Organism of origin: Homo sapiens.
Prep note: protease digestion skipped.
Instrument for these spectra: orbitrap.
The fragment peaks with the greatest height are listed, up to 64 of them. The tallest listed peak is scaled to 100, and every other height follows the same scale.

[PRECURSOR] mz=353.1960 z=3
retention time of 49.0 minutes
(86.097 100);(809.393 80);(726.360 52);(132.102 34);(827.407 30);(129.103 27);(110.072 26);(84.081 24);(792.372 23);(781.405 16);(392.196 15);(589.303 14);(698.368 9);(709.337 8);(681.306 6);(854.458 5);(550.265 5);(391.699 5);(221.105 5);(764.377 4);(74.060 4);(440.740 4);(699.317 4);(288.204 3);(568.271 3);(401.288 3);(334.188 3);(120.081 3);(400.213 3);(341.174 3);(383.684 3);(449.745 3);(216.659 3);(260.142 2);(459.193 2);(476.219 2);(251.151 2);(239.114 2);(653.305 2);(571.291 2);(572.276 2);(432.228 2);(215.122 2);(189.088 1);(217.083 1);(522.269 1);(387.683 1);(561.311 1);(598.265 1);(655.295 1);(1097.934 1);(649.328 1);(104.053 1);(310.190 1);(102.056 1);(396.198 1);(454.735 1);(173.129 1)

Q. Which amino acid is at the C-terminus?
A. L/I, that is, leucine or isoleucine.

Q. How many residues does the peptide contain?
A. The peptide is 9 residues long.

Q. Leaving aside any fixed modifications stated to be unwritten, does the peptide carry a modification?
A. Negative.

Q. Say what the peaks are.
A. 74.060 [imm T]; 84.081 [imm K-NH3]; 86.097 [imm L/I]; 102.056 [imm E]; 104.053 [imm M]; 110.072 [imm H]; 132.102 [y1]; 189.088 [int(SE-CO)]; 217.083 [int(SE)]; 221.105 [int(HT-H2O)]; 239.114 [int(HT)]; 251.151 [int(IH)]; 260.142 [b2]; 454.735 [b8-H2O^2]; 459.193 [b4-NH3]; 476.219 [b4]; 561.311 [a5]; 571.291 [b5-H2O]; 572.276 [b5-NH3]; 589.303 [b5]; 698.368 [a6]; 709.337 [b6-NH3]; 726.360 [b6]; 809.393 [b7-H2O]; 827.407 [b7]

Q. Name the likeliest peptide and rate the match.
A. {"KMSEIHTVL": "very high, 99%"}